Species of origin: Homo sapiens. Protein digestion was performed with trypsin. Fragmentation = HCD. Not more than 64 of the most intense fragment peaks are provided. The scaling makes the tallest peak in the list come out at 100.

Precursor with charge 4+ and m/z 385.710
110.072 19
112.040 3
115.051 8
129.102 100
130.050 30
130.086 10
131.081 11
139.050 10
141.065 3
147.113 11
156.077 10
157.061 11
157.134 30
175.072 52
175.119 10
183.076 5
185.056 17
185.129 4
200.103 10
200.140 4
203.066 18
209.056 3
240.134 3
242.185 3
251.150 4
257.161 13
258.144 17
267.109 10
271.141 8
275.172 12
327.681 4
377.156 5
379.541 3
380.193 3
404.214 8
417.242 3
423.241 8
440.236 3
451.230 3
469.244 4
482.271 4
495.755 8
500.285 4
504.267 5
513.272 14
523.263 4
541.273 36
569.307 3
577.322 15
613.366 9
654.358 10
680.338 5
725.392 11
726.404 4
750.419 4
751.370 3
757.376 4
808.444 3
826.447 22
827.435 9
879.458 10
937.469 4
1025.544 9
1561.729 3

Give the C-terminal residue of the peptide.
K (lysine).

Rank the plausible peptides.
1. DSAIKAQTALHEQK | 99%

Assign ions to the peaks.
129.102 → y1-18
175.072 → a2
541.273 → y4
157.134 → int. AI-28
826.447 → y7
110.072 → imm. H
203.066 → b2
185.056 → b2-18
258.144 → b5(2+)
577.322 → y10(2+)
513.272 → y9(2+)
257.161 → y2-18
275.172 → y2
725.392 → y6
147.113 → y1
200.103 → int. AQ
654.358 → y5
130.086 → y1-17
267.109 → int. HE
1025.544 → y9
404.214 → y3
271.141 → y4(2+)
504.267 → y9-18(2+)
251.150 → int. LH
327.681 → y5(2+)
185.129 → int. AI
937.469 → y8-17
200.140 → int. KA
469.244 → y8-17(2+)
523.263 → y4-18
451.230 → int. ALHE
379.541 → b11(3+)
242.185 → int. IK
380.193 → int. LHE

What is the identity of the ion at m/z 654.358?
That peak, m/z 654.358, is y5: the last 5 residues (LHEQK), charge 1+.

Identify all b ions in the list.
b2, b5 and b11.

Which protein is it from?
CUGBP Elav-like family member 5 (CELF5, Q8N6W0), residues 97 to 110.